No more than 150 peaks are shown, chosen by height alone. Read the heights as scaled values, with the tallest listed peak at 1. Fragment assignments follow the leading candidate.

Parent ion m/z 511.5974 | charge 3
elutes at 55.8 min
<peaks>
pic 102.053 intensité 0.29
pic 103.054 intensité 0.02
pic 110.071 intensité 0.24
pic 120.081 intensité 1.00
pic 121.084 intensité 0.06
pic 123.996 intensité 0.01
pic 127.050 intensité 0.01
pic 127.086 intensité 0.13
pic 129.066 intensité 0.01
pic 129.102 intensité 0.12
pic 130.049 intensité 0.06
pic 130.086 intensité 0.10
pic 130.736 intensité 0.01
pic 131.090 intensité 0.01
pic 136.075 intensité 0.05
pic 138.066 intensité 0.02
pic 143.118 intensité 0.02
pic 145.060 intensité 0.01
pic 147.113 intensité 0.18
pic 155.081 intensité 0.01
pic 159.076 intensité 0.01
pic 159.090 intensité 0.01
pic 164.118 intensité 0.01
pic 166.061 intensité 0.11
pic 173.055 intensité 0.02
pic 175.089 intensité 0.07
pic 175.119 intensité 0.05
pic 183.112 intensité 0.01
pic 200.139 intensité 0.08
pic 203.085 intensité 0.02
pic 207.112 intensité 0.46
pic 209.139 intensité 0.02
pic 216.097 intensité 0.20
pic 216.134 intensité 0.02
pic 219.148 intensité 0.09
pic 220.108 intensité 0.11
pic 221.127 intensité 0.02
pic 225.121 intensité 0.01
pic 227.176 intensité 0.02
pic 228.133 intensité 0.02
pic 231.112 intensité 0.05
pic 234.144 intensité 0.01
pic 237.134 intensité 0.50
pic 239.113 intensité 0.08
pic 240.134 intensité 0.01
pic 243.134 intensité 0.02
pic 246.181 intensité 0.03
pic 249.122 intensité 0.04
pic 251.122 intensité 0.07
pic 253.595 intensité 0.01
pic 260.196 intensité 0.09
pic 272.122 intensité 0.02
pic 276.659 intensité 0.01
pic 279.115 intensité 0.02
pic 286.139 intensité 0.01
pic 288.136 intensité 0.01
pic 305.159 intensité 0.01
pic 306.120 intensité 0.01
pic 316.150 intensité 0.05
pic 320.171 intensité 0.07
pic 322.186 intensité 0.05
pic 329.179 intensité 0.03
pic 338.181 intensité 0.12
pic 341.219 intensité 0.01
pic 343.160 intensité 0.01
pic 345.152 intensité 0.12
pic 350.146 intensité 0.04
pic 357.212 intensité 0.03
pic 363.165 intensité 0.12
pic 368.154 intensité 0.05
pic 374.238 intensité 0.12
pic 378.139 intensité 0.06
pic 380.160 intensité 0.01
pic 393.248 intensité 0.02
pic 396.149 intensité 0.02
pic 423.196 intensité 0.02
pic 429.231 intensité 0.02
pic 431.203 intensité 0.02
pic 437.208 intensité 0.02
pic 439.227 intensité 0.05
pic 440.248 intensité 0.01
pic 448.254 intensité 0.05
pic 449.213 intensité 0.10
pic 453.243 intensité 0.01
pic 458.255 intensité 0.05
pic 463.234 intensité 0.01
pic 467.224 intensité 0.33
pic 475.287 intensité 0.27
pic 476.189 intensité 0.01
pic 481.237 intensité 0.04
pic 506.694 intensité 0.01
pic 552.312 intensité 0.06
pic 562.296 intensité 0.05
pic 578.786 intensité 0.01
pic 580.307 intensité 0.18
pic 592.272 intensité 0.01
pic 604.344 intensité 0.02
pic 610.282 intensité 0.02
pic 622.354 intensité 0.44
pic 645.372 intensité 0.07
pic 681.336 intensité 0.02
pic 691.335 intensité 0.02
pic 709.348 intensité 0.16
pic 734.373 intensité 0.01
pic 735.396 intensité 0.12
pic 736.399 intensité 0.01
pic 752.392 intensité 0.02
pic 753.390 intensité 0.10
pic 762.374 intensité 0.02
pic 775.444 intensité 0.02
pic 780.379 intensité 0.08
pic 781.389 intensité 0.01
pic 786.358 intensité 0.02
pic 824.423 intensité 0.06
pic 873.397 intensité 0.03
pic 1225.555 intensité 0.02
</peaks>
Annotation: {"147.113": "y_1 +K", "260.196": "y_2 +I", "374.238": "y_3 +N", "475.287": "y_4 +T", "622.354": "y_5 +F", "753.390": "y_6 +M", "824.423": "y_7 +A", "237.134": "b_2 +VH", "338.181": "b_3 +T", "467.224": "b_4 +E", "580.307": "b_5 +I", "709.348": "b_6 +E", "780.379": "b_7 +A", "129.102": "y_1-H2O", "130.086": "y_1-NH3", "357.212": "y_3-NH3", "458.255": "y_4-NH3", "604.344": "y_5-H2O", "320.171": "b_3-H2O", "449.213": "b_4-H2O", "562.296": "b_5-H2O", "691.335": "b_6-H2O", "762.374": "b_7-H2O", "209.139": "a_2", "439.227": "a_4", "552.312": "a_5", "752.392": "a_7", "175.089": "internal-AM-CO", "200.139": "internal-NI-CO", "203.085": "internal-AM", "216.097": "internal-TN", "221.127": "internal-FT-CO", "225.121": "internal-EI-H2O", "228.133": "internal-NI", "231.112": "internal-FT-H2O", "239.113": "internal-HT", "243.134": "internal-EI", "249.122": "internal-FT", "251.122": "internal-MF-CO", "279.115": "internal-MF", "329.179": "internal-TNI", "345.152": "internal-FTN-H2O", "350.146": "internal-HTE-H2O", "363.165": "internal-FTN", "368.154": "internal-HTE", "380.160": "internal-MFT", "481.237": "internal-HTEI", "110.071": "immonium H", "120.081": "immonium F", "121.084": "immonium F isotope", "131.090": "y_1-NH3 isotope", "781.389": "b_7 isotope"}
Best match: VHTEIEAMFTNIK
ID confidence: near certain
Modifications: none
Formula: C68H109N17O21S
Explained intensity: 70%
Neutral mass: 1531.770 Da
Order taken from the database: V1-H2

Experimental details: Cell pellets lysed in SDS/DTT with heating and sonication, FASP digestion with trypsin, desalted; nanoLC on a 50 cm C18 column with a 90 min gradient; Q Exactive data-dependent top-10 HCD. Recorded for this sample: material: cell pellet. Peptides were generated by digestion with trypsin. Measurements were performed with Q Exactive as the instrument.